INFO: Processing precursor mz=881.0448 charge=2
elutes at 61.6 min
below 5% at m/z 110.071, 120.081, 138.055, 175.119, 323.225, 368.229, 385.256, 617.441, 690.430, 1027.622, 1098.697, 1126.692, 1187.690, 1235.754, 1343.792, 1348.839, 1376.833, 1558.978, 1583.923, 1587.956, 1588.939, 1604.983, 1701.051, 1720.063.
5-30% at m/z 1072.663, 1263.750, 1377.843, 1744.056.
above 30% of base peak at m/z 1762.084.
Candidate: [TMTpro]-LRDPLQVHLPLR
Reliability: high
Modifications: a TMTpro tag on the N-terminus; Precursor error: +0.3 ppm; Matched intensity: 23%; Bond coverage: 8 of 11; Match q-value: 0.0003; From protein: Calcium uniporter protein (Mcu, A6K3V1); Position in protein: 333-344; Protein's organism: Rattus norvegicus; Observed mass: 1760.075 Da
Peak annotations:
| m/z | ion |
|---|---|
| 175.119 | y1 |
| 385.256 | y3 |
| 1072.663 | y9 |
| 1187.690 | y10 |
| 1343.792 | y11 |
| 1027.622 | b6 |
| 1126.692 | b7 |
| 1263.750 | b8 |
| 1376.833 | b9 |
| 368.229 | y3-NH3 |
| 1098.697 | a7 |
| 1235.754 | a8 |
| 1348.839 | a9 |
| 110.071 | imm H |

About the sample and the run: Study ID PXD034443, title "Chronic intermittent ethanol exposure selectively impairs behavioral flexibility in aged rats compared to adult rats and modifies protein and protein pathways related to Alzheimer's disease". Species sampled: Rattus norvegicus. Sample conditions: material: hippocampus; time: aged (70 weeks old at start); tmt mix: ethanol gavage and water gavage rats; fraction: 13. Cleaved with trypsin. Data acquired on Q Exactive HF.